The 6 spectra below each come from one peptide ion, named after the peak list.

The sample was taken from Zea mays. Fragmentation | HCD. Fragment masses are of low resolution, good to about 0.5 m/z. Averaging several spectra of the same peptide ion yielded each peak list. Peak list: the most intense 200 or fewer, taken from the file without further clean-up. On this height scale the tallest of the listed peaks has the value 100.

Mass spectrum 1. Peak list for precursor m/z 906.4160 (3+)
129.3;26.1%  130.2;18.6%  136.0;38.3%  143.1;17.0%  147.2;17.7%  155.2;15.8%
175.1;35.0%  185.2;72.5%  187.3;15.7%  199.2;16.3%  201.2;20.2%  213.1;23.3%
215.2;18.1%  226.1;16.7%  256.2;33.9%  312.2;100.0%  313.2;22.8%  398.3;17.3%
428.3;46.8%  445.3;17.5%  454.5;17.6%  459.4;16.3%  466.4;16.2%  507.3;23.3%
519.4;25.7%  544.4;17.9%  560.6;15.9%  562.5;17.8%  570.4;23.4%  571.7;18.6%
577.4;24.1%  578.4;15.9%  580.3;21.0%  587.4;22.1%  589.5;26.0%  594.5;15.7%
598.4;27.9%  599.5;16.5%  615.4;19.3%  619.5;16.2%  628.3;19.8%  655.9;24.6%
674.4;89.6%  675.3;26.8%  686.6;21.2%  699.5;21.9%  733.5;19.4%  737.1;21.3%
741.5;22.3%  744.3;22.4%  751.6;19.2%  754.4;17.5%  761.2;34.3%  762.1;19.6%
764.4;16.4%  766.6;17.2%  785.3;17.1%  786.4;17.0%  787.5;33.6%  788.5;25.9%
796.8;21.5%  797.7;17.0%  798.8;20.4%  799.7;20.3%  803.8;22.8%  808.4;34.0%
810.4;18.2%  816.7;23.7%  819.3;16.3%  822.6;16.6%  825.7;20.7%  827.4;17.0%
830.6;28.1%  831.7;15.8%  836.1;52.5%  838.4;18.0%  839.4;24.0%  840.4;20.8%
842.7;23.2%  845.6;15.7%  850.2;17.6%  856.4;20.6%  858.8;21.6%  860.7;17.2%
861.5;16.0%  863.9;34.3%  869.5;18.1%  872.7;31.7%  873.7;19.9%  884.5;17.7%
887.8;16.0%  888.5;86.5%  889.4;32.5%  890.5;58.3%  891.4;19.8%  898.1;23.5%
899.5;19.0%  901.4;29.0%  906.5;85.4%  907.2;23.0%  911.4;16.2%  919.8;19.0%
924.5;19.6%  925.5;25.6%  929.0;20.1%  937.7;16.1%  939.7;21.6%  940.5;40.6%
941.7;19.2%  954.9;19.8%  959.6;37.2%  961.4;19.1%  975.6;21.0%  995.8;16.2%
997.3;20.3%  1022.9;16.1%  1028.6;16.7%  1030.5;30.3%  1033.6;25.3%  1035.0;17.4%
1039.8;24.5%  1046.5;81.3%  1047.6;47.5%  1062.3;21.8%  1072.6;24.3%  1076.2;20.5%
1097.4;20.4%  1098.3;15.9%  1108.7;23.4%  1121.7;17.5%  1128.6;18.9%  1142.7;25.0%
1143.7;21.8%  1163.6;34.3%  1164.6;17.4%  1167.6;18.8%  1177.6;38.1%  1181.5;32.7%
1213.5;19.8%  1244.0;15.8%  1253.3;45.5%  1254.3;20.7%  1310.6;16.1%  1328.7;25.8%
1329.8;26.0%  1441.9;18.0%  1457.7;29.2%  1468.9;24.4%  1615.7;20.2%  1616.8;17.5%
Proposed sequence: VIPGSADGLYEFGSFMSATLSC[+57.0215]DHR (99%)
Chemical formula: C118H177N31O39S2
Bond coverage: 14 of 24
Order not shown by the fragments: V1-I2, P3-D7, G8-L9, F12-F15, C22-D23
Marked peaks: [(136.0, "Y immonium"), (175.1, "y1"), (185.2, "a2"), (312.2, "y2"), (507.3, "b6-H2O"), (587.4, "y4"), (674.4, "y5"), (675.3, "y5 13C"), (787.5, "y6"), (808.4, "y14^2"), (810.4, "b9"), (836.1, "y23^3"), (872.7, "y15^2"), (888.5, "y7"), (889.4, "y7 13C"), (959.6, "y8"), (1022.9, "b20^2"), (1039.8, "y18^2"), (1046.5, "y9"), (1047.6, "y9 13C"), (1177.6, "y10"), (1253.3, "y23^2"), (1615.7, "y14"), (1616.8, "y14 13C")]

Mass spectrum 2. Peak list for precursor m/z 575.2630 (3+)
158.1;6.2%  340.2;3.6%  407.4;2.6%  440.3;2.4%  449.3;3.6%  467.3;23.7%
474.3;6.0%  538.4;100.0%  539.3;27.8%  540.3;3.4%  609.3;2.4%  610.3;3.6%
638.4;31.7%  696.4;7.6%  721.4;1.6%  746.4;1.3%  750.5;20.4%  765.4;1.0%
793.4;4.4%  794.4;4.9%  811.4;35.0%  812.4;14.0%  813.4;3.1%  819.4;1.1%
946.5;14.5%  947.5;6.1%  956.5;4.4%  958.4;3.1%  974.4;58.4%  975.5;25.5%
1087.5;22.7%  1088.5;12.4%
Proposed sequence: SNHPMEDYLVAEYR (90%)
Chemical formula: C75H110N20O25S
Bond coverage: 6 of 13
Order not shown by the fragments: S1-E6, E12-R14
Marked peaks: [(158.1, "y1-NH3"), (449.3, "y3-H2O"), (467.3, "y3"), (538.4, "y4"), (696.4, "b6"), (750.5, "y6"), (793.4, "b7-H2O"), (794.4, "b7-NH3"), (811.4, "b7"), (812.4, "b7 13C"), (946.5, "a8"), (956.5, "b8-H2O"), (974.4, "b8"), (975.5, "b8 13C"), (1087.5, "b9"), (1088.5, "b9 13C")]

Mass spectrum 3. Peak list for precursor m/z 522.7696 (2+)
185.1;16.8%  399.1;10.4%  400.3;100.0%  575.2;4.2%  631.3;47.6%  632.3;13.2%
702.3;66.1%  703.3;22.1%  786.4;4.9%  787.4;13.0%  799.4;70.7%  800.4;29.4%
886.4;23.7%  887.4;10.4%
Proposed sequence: SASPADDILR (90%)
Chemical formula: C43H73N13O17
Bond coverage: 4 of 9
Order not shown by the fragments: S1-A2, D6-R10
Marked peaks: [(400.3, "y7^2"), (631.3, "y5"), (632.3, "y5 13C"), (702.3, "y6"), (703.3, "y6 13C"), (799.4, "y7"), (800.4, "y7 13C"), (886.4, "y8"), (887.4, "y8 13C")]

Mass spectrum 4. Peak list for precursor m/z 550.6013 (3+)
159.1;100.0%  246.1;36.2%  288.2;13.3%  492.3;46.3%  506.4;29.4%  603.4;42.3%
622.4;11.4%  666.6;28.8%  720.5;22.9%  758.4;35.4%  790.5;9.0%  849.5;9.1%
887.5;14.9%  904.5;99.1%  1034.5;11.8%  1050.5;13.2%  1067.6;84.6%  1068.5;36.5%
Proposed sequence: VLPSWYFHQNAC[+57.0215]K (90%)
Chemical formula: C77H108N20O19S
Bond coverage: 3 of 12
Order not shown by the fragments: V1-W5, F7-Q9, N10-K13
Marked peaks: [(159.1, "W immonium"), (492.3, "y4"), (603.4, "y5-NH3"), (887.5, "y7-NH3"), (904.5, "y7"), (1050.5, "y8-NH3"), (1067.6, "y8"), (1068.5, "y8 13C")]

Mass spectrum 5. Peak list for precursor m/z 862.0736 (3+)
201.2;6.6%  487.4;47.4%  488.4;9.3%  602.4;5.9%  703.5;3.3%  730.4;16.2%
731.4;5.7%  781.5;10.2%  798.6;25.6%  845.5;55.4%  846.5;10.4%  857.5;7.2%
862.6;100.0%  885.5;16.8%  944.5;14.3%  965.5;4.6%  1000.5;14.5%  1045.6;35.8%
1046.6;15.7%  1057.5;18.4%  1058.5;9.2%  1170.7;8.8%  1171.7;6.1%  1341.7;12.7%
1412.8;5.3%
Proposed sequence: RESYWYN[+0.9840]GIGNVVTVDQDPNTR (99%)
Chemical formula: C112H166N32O39
Bond coverage: 11 of 21
Order not shown by the fragments: R1-Y6, G10-N11, P19-R22
Marked peaks: [(487.4, "y4"), (488.4, "y4 13C"), (602.4, "y5"), (730.4, "y6"), (731.4, "y6 13C"), (845.5, "y7"), (846.5, "y7 13C"), (857.5, "a6"), (885.5, "b6"), (944.5, "y8"), (1000.5, "b7"), (1045.6, "y9"), (1046.6, "y9 13C"), (1057.5, "b8"), (1058.5, "b8 13C"), (1170.7, "b9"), (1171.7, "b9 13C"), (1341.7, "b11")]

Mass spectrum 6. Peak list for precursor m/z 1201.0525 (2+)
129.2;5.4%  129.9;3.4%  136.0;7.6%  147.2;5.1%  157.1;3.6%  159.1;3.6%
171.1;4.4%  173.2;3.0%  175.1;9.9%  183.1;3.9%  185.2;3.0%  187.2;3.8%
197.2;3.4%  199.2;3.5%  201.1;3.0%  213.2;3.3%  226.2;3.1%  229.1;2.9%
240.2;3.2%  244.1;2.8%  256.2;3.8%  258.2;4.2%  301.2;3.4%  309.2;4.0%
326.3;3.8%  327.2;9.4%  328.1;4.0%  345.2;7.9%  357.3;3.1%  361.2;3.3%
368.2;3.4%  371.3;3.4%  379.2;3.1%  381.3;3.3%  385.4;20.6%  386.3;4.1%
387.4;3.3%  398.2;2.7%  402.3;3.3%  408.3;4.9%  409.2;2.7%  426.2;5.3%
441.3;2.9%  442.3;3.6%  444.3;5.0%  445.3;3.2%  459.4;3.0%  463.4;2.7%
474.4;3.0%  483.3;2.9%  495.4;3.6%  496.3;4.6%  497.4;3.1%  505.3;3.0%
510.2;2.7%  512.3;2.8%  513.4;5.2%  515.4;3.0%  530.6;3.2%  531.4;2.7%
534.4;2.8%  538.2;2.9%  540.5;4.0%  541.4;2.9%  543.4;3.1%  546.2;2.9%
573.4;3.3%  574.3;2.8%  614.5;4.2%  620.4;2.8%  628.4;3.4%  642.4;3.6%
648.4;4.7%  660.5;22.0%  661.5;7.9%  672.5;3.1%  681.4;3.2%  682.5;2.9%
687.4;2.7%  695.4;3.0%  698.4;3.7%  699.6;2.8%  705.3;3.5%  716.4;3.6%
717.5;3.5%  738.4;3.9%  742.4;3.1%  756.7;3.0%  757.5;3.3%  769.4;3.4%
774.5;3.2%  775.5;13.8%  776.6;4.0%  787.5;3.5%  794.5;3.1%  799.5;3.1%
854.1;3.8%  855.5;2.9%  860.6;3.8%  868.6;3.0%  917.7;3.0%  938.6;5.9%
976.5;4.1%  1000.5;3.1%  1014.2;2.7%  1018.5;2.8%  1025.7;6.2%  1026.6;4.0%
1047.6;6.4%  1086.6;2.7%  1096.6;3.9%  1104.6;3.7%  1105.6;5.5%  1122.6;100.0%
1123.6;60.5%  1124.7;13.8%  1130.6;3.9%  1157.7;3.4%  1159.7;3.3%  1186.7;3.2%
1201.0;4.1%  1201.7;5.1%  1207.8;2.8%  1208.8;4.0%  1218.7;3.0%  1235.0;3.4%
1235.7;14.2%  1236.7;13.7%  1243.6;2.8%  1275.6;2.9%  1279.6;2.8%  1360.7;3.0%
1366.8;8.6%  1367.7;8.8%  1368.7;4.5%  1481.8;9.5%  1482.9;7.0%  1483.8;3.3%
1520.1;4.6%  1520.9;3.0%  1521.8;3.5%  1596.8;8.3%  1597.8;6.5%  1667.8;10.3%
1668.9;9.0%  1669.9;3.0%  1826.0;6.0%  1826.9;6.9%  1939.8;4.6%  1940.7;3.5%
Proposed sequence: SSTSVNGTADDMLPSYDFQPIR (99%)
Chemical formula: C102H157N27O38S
Bond coverage: 12 of 21
Order not shown by the fragments: S1-N6, G7-T8, P14-S15, P20-R22
Marked peaks: [(147.2, "a2"), (175.1, "b2 or y1"), (258.2, "b3-H2O"), (345.2, "b4-H2O"), (385.4, "y3"), (386.3, "y3 13C"), (444.3, "b5-H2O"), (495.4, "y4-H2O"), (513.4, "y4"), (660.5, "y5"), (661.5, "y5 13C"), (716.4, "b8-H2O"), (757.5, "y6-H2O"), (775.5, "y6"), (776.6, "y6 13C"), (787.5, "b9-H2O"), (938.6, "y7"), (1018.5, "b11-NH3"), (1104.6, "y9-H2O"), (1122.6, "y9"), (1123.6, "y9 13C"), (1218.7, "y10-NH3"), (1235.7, "y10"), (1236.7, "y10 13C"), (1279.6, "b13"), (1366.8, "y11"), (1367.7, "y11 13C"), (1481.8, "y12"), (1482.9, "y12 13C"), (1596.8, "y13"), (1597.8, "y13 13C"), (1667.8, "y14"), (1668.9, "y14 13C"), (1826.0, "y16"), (1826.9, "y16 13C")]